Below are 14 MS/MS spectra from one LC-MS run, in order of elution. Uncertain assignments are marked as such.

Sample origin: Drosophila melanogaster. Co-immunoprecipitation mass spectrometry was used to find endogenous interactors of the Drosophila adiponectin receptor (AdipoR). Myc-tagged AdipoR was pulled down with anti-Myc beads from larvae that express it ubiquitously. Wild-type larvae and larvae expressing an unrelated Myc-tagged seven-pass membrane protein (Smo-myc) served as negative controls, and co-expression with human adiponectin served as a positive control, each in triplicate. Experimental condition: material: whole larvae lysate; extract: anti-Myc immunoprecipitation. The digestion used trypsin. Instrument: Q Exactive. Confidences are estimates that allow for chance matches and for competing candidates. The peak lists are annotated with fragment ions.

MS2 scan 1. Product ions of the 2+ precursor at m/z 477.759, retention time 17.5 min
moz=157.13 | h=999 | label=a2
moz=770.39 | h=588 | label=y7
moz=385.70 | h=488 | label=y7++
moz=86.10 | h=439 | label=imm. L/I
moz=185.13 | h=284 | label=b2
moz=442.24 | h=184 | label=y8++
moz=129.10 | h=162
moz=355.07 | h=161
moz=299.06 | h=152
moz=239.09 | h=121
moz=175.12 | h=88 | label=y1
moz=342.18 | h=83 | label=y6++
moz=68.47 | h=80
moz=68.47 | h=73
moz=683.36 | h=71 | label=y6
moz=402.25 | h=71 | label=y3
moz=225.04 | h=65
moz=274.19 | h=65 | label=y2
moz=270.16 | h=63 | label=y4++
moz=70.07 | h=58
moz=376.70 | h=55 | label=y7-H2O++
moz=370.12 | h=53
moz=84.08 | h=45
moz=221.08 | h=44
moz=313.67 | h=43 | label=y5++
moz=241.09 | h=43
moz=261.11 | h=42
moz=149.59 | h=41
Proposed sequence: ALSGSHQVR - confident, 99%
Modifications: none | Elemental formula: C39H67N15O13 | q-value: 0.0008 | Organism: Drosophila melanogaster | Neutral mass: 953.503 Da

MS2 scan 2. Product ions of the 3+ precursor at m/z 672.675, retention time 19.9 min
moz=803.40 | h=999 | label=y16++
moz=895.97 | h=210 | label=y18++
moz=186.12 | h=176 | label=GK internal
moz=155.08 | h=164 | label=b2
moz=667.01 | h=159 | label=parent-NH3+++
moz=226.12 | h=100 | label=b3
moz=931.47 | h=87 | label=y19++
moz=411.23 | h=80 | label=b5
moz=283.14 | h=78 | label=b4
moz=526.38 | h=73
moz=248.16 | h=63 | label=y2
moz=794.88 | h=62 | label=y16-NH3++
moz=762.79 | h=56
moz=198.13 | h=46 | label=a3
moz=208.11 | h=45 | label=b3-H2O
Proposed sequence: GPAGKPSQSRPSNTGGSTTTK - probable, 90%
Modifications: none | Elemental formula: C81H138N28O32 | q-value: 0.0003 | Neutral mass: 2015.003 Da

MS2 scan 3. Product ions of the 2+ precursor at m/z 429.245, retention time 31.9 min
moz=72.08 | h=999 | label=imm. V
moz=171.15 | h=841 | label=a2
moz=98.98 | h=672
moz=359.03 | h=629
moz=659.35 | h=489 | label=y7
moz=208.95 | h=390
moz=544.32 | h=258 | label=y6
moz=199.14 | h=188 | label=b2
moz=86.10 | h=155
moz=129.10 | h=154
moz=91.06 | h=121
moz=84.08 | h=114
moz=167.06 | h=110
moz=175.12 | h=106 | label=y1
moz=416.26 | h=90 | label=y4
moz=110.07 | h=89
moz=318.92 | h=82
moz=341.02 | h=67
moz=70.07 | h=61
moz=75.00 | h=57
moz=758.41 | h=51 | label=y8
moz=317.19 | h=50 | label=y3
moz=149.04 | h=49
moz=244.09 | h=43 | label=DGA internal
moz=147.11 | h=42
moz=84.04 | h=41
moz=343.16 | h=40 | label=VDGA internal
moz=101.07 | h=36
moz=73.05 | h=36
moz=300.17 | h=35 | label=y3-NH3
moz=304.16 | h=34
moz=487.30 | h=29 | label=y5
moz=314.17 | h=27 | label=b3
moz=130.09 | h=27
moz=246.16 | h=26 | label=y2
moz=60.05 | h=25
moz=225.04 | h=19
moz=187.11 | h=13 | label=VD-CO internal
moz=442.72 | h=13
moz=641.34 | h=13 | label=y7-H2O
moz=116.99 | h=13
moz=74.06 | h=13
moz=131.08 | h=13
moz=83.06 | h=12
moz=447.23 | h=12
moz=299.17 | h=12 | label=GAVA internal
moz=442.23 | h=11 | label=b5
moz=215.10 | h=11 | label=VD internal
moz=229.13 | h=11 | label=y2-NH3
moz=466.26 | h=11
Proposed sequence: VVDGAVAAR - confident, 99%
Modifications: none | Elemental formula: C36H64N12O12 | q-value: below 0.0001 | Neutral mass: 856.475 Da

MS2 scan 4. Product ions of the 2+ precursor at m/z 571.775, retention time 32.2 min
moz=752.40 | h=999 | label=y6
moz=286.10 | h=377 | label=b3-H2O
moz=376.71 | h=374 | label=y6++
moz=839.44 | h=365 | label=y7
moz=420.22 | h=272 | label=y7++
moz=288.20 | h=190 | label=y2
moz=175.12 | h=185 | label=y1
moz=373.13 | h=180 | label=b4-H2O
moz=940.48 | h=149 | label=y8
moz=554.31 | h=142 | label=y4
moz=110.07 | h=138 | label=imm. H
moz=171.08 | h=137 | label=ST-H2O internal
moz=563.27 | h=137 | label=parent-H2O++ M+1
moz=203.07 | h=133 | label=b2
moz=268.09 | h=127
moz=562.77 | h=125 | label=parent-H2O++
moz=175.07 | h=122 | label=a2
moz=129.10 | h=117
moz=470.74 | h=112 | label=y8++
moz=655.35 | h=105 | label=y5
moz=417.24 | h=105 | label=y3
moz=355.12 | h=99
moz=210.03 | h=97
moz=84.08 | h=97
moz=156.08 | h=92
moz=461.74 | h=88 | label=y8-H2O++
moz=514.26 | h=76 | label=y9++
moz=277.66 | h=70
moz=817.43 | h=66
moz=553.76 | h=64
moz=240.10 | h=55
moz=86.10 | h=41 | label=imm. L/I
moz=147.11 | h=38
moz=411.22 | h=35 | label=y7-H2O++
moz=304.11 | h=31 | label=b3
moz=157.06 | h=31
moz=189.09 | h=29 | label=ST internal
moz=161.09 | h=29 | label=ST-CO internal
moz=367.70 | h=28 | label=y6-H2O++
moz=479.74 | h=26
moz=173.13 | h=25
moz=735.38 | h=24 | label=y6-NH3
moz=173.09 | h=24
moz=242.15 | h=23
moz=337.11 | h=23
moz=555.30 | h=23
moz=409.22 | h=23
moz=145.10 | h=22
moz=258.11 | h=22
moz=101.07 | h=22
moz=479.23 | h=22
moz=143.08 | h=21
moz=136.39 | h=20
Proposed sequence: DSTSPTHELR - confident, 99%
Modifications: none | Elemental formula: C46H75N15O19 | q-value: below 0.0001 | Neutral mass: 1141.535 Da

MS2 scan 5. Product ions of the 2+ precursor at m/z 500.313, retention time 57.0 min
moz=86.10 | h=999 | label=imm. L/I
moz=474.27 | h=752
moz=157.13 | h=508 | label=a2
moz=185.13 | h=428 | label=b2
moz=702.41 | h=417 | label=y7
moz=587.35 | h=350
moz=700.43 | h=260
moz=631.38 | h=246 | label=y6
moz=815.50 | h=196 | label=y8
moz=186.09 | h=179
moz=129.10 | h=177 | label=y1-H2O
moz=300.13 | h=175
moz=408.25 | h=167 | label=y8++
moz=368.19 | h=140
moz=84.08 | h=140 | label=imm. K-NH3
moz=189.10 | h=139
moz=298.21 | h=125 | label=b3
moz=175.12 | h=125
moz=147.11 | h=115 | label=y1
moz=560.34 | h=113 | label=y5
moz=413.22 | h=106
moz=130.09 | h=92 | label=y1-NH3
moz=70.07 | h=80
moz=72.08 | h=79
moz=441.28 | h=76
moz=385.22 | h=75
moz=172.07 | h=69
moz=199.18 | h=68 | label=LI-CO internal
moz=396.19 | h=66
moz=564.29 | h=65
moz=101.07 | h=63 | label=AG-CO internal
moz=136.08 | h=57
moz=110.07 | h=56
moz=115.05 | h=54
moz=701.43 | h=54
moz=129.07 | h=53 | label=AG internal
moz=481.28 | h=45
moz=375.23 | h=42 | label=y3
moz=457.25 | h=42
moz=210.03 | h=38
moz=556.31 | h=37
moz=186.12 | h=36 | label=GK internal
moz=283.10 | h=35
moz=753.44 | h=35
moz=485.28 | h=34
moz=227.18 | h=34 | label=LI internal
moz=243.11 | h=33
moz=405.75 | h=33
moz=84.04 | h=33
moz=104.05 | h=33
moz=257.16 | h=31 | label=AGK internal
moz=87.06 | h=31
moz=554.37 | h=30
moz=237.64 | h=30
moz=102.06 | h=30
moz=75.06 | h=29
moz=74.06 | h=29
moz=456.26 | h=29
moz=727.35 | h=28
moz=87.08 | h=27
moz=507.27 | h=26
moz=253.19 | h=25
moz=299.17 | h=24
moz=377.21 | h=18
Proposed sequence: ALIAAGKLDK - confident, 99%
Modifications: none | Elemental formula: C45H82N12O13 | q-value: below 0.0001 | Neutral mass: 998.611 Da
Probable second peptide in the scan: GGGQIIPTTR (2+), giving 115.05 -> b2, 172.07 -> b3, 175.12 -> y1, 300.13 -> b4, 377.21 -> y3, 413.22 -> b5, 474.27 -> y4, 587.35 -> y5, 700.43 -> y6

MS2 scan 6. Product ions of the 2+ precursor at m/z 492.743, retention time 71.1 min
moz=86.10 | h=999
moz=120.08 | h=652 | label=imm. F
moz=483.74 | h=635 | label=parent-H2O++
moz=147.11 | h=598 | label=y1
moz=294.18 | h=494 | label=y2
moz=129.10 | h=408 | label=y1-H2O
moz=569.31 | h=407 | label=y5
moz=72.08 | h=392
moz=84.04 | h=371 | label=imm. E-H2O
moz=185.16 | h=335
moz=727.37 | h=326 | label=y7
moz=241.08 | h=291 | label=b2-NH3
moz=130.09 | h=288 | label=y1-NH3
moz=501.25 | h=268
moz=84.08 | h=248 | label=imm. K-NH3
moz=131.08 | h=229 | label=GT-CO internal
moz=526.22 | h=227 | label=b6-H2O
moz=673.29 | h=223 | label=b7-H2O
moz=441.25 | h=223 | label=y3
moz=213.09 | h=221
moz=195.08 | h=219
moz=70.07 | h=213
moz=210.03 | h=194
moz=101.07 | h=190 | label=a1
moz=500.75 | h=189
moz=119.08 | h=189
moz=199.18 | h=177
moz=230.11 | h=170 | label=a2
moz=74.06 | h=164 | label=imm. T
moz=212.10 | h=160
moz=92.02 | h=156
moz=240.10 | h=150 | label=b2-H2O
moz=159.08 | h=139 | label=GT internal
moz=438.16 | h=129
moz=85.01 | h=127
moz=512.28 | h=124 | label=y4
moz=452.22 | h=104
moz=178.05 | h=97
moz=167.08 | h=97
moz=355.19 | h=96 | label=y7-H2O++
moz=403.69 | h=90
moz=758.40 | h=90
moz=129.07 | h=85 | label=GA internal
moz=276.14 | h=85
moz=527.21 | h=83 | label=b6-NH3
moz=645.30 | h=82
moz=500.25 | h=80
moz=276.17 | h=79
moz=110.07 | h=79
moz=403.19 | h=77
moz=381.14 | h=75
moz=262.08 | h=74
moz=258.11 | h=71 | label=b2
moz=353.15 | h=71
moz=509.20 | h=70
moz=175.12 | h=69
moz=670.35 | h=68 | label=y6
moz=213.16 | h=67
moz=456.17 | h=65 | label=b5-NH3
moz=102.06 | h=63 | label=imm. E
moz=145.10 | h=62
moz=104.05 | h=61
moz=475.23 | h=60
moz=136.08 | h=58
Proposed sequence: QEGTGAFFK - confident, 99%
Modifications: none | Elemental formula: C45H65N11O14 | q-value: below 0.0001 | Organism: Drosophila melanogaster | Neutral mass: 983.471 Da

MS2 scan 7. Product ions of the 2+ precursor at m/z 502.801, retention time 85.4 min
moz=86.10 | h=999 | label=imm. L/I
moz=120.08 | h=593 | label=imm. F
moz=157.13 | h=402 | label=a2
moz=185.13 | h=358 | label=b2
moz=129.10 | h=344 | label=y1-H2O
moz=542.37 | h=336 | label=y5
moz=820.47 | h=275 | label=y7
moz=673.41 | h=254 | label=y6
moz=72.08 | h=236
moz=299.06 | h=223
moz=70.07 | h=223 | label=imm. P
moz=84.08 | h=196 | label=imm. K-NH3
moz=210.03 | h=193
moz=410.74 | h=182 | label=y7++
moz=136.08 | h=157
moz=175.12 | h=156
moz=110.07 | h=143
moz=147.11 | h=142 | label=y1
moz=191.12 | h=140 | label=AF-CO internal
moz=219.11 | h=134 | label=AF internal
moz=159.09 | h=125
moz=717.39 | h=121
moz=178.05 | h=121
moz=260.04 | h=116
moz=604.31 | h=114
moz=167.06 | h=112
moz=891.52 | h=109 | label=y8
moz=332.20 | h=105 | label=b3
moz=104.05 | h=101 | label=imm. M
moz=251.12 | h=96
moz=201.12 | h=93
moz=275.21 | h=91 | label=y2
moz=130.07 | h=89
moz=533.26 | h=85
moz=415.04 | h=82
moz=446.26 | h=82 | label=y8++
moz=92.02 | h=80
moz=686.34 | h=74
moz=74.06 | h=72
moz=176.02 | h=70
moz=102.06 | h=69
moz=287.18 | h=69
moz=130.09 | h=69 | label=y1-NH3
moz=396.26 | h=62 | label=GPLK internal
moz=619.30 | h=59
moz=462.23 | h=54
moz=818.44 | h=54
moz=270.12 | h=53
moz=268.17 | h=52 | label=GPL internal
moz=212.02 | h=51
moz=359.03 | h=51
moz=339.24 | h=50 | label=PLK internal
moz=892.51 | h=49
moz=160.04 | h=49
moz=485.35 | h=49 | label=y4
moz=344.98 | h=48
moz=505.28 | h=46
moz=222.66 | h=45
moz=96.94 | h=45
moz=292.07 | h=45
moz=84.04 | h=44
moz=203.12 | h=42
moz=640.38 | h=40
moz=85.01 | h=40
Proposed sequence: LAFMGPLKK - confident, 99%
Modifications: none | Elemental formula: C48H81N11O10S | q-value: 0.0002 | Neutral mass: 1003.587 Da

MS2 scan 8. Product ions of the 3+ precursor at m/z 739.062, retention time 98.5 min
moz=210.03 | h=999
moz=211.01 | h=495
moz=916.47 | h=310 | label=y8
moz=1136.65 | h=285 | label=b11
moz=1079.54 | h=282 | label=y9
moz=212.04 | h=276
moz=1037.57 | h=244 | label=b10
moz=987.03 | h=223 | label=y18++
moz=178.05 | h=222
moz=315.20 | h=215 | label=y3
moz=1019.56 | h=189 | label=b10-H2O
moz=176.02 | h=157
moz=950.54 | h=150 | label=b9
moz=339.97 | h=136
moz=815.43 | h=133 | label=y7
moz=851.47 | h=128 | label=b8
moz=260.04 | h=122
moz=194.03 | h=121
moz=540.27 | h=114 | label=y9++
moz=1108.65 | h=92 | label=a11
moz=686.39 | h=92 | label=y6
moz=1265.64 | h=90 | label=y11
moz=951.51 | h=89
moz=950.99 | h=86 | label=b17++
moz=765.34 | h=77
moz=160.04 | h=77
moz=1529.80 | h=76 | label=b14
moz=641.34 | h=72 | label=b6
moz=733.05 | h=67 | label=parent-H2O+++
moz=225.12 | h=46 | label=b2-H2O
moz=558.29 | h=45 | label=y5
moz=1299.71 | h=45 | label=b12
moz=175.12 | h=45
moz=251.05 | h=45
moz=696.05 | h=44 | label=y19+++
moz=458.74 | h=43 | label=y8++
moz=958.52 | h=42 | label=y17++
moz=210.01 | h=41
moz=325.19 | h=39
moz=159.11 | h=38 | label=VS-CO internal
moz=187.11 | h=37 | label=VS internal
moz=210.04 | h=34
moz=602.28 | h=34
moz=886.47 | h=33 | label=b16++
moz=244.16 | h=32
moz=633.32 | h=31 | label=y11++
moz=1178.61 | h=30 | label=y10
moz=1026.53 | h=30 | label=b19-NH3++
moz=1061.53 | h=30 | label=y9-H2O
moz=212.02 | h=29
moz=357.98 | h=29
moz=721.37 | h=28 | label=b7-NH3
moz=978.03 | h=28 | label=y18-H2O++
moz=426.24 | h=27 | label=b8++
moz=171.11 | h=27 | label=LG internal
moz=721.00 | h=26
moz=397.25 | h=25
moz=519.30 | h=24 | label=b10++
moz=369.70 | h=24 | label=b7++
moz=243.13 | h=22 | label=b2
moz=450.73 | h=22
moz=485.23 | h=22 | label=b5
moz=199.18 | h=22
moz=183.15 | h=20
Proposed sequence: (ac)-SLGNARPLVSVYTEKNEPAK - confident, 99%
Modifications: acetylation on the N-terminus | Elemental formula: C97H159N27O32 | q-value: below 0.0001 | Neutral mass: 2214.164 Da

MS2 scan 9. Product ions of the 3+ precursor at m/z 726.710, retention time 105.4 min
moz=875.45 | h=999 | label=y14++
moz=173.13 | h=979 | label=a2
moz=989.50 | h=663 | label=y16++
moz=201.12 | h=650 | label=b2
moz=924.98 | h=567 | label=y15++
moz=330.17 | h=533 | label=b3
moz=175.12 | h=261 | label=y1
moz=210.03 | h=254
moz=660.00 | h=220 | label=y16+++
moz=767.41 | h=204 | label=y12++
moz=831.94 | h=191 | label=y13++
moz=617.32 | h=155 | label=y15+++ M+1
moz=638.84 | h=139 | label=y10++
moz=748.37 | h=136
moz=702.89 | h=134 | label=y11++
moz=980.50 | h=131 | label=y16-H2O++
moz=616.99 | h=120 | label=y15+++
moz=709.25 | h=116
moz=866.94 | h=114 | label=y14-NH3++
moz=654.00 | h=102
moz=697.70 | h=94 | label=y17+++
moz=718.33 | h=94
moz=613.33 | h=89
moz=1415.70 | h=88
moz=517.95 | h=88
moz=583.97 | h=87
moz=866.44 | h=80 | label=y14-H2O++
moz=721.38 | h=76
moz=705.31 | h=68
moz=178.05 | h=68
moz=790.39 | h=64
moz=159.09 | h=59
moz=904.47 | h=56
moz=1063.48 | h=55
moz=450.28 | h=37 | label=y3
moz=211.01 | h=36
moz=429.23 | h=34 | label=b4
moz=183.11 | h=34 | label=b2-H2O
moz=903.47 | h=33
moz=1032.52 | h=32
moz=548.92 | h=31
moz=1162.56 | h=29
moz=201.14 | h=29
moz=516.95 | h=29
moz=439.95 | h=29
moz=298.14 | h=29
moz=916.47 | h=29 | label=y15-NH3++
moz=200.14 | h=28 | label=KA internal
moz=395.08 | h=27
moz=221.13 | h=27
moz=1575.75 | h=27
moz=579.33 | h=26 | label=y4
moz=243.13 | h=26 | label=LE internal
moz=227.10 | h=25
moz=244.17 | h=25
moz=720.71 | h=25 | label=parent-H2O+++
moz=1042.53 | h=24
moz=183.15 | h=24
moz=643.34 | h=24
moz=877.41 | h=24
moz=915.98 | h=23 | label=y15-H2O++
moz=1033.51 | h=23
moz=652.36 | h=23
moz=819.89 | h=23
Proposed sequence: SLEVSEEKANQRVEEFKR - confident, 99%
Modifications: none | Elemental formula: C92H152N28O33 | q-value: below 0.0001 | Organism: Drosophila melanogaster | Neutral mass: 2177.108 Da

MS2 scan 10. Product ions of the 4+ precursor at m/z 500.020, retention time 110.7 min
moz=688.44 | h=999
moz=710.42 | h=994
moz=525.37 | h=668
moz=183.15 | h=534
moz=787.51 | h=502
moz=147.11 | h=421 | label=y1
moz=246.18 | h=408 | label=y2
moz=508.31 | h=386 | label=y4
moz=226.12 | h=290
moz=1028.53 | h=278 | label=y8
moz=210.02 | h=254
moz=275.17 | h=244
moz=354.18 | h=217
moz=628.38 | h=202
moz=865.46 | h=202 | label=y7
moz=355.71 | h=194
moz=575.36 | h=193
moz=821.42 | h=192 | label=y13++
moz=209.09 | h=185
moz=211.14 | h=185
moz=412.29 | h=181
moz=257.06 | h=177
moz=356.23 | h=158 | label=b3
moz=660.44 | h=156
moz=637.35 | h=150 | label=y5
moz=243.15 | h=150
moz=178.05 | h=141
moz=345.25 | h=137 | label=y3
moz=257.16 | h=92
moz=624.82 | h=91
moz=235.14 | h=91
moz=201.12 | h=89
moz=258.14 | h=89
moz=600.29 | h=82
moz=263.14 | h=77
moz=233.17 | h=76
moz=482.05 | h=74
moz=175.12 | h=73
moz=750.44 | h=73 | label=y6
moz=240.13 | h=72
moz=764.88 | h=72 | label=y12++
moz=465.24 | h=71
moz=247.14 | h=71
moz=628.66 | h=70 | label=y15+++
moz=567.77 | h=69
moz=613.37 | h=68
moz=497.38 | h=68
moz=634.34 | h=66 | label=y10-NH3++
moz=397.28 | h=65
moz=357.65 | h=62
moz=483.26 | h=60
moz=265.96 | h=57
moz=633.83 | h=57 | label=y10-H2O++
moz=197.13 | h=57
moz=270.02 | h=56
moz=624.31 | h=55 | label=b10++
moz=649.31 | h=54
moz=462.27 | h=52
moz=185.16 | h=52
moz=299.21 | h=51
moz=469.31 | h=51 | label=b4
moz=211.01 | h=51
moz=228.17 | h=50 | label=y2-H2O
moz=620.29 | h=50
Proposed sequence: INKLEDQKYDLEYVVK - confident, 99%
Modifications: none | Elemental formula: C91H145N21O29 | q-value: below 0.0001 | Neutral mass: 1996.051 Da
Probable second peptide in the scan: KAVIIYVPIPQQK (3+), giving 275.17 -> y2, 299.21 -> b3, 412.29 -> b4, 525.37 -> b5, 613.37 -> y5, 688.44 -> b6, 710.42 -> y6, 787.51 -> b7

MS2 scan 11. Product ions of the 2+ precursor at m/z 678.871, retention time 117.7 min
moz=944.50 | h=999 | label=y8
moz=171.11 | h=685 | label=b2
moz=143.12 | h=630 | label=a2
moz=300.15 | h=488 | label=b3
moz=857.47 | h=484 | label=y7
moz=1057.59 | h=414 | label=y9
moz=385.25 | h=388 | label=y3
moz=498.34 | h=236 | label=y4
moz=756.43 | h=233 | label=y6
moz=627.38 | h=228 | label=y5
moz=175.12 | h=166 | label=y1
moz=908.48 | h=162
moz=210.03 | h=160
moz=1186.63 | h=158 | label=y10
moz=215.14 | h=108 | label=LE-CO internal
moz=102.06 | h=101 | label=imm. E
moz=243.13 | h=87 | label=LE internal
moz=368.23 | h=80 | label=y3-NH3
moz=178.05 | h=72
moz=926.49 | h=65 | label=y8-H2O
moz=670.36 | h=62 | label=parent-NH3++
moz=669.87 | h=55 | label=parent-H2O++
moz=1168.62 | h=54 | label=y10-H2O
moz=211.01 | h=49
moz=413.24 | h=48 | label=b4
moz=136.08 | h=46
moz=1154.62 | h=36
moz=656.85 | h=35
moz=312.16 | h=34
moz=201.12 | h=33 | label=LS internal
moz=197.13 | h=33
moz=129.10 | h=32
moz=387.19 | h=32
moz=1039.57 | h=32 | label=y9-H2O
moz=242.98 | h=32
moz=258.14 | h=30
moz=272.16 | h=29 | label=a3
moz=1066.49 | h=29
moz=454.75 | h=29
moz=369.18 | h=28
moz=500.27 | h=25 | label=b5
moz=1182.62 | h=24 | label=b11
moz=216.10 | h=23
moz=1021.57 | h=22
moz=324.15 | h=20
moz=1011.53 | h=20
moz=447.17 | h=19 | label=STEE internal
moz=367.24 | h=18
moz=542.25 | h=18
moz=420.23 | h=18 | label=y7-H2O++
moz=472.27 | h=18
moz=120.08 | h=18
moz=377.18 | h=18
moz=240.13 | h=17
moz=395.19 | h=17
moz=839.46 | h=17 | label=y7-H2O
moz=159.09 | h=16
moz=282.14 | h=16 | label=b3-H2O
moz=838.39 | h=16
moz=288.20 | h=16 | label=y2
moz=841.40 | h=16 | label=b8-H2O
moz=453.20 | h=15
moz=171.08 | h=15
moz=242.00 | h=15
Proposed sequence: GLELSTEELPIR - confident, 99%
Modifications: none | Elemental formula: C59H101N15O21 | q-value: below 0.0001 | Organism: Drosophila melanogaster | Neutral mass: 1355.727 Da

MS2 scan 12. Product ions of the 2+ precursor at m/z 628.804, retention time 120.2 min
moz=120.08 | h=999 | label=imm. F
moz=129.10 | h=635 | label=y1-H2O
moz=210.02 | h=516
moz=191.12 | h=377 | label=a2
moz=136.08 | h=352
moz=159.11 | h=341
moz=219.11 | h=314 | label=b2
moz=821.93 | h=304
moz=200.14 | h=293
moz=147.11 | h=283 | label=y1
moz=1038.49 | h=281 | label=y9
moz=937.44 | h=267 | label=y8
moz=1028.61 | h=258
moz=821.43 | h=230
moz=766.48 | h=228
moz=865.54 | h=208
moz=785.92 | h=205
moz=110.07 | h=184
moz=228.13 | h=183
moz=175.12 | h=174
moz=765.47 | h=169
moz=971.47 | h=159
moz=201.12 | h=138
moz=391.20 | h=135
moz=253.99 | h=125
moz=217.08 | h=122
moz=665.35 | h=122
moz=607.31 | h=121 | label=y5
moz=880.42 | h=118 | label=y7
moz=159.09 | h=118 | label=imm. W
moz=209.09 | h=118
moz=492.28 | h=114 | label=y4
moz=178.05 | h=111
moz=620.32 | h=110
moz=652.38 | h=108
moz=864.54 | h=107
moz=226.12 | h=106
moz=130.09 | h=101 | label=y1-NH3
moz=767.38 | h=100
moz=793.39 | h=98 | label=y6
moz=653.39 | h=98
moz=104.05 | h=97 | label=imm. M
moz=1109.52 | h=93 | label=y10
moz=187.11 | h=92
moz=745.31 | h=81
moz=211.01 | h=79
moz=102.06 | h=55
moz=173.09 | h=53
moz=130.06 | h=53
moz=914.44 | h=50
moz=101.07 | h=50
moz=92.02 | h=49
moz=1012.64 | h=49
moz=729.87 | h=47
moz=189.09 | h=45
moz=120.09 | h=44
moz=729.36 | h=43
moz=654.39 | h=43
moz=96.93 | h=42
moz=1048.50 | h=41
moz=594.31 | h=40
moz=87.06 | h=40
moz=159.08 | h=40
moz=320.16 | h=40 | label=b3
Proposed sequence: FATGSWDTMLK - confident, 99%
Modifications: none | Elemental formula: C57H85N13O17S | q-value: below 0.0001 | Neutral mass: 1255.593 Da

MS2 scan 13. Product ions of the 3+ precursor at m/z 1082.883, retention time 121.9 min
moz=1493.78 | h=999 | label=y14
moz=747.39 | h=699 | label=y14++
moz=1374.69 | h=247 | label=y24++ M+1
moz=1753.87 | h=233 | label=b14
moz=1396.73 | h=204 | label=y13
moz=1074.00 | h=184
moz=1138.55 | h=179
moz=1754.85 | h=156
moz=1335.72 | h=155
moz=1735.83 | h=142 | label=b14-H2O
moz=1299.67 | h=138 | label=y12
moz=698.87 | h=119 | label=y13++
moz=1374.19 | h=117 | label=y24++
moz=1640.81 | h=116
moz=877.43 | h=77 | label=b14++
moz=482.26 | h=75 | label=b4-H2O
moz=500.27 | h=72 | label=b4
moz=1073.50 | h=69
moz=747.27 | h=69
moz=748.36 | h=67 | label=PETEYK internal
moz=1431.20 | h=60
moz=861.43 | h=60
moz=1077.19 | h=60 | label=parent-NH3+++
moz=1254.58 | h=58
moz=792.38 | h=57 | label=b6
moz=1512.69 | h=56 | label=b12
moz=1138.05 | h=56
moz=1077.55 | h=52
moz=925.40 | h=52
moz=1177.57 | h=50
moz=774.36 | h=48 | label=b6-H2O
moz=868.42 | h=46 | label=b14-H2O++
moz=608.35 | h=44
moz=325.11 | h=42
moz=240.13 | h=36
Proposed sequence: EEKIYETPETEYKIPPPSKPLDDLSEAK - possible, 60%
Neutral mass: 3245.627 Da

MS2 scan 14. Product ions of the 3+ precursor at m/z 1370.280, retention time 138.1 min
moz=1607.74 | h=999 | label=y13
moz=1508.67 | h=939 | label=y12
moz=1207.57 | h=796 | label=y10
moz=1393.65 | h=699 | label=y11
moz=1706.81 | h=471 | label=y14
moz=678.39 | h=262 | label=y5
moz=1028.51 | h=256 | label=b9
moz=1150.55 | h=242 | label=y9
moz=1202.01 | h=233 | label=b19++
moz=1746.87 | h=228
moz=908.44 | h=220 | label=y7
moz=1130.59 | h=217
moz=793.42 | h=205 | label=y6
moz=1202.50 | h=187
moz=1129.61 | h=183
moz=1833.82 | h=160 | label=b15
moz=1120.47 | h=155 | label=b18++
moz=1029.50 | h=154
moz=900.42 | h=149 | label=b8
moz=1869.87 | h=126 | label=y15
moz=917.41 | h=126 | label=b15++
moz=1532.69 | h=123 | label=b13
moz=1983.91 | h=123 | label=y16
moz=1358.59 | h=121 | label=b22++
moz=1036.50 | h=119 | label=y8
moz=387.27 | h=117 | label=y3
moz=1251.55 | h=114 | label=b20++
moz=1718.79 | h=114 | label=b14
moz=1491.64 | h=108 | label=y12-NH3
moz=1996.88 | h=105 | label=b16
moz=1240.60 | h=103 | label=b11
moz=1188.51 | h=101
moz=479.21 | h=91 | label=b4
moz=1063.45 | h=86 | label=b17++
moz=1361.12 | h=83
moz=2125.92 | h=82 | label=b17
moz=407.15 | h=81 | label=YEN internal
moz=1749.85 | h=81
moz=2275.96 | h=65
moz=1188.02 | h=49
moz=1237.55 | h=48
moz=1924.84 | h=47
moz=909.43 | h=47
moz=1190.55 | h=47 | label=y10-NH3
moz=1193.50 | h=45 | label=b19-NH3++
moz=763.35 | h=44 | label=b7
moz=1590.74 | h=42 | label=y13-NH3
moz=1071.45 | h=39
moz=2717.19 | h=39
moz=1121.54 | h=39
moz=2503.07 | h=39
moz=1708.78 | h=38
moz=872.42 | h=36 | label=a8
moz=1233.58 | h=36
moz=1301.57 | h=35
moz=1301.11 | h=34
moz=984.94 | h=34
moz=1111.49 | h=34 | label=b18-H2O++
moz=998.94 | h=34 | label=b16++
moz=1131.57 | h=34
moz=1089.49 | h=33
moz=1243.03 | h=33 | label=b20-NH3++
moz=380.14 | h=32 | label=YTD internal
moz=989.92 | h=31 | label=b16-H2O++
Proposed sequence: VYTDVNAHKPDEYWDYENYVVDWGNQDDYQLVR - confident, 99%
Modifications: none | Elemental formula: C186H254N46O61 | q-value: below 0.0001 | Organism: Drosophila melanogaster | Neutral mass: 4107.818 Da